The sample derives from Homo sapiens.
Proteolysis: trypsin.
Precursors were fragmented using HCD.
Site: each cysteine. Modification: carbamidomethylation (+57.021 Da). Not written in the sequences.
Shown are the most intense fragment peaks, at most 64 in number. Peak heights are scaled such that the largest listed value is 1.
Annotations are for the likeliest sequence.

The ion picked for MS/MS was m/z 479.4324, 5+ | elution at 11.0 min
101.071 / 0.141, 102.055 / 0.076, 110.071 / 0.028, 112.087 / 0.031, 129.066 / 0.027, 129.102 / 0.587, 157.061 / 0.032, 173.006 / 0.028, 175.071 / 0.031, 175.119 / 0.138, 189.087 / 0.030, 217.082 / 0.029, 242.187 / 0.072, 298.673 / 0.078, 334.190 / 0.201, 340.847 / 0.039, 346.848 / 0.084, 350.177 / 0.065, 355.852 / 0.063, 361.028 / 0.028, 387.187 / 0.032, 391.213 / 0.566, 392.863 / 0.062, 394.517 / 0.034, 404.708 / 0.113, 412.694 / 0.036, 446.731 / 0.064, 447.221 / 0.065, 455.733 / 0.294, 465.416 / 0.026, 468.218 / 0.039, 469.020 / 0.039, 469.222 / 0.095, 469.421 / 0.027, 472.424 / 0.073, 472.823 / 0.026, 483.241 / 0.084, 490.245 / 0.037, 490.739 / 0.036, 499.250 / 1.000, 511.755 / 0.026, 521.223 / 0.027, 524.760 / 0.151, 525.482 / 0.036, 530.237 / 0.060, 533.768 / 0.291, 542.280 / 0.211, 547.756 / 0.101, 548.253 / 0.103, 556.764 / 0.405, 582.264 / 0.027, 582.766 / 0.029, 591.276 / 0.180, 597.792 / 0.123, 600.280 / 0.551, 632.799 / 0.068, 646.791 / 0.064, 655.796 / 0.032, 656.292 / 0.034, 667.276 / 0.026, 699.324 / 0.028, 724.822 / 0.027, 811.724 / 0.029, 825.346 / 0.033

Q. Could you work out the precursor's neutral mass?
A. The neutral mass is 2392.126 Da, from (m/z − 1.00728) × 5.

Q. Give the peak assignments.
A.
ion	m/z
y1 +R	175.119
y5^2	298.673
y6^2 +A	334.190
y7^2 +N	391.213
y8^2 +E	455.733
y9^2 +S	499.250
y10^2 +D	556.764
y11^2 +S	600.280
b2 +LK	242.187
b9^2	483.241
b10^2 +T	533.768
b11^2 +Q	597.792
y8-18^2	446.731
y8-17^2	447.221
y9-18^2	490.245
y9-17^2	490.739
y10-18^2	547.756
y10-17^2	548.253
y11-18^2	591.276
y12-17^2	655.796
b10-18^2	524.760
b12-17^2	632.799
AG internal	129.066
SE-28 internal	189.087
SE internal	217.082
imm(Q)	101.071
imm(E)	102.055
imm(H)	110.071
imm(R-17)	112.087
y12-17^2 iso1	656.292

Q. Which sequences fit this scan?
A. LKGNKHDDGTQSDSENAGAHRR
Estimated confidence: secure

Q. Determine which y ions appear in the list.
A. y1, y5, y6, y7, y8, y9, y10 and y11.

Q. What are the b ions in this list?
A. b2, b9, b10 and b11.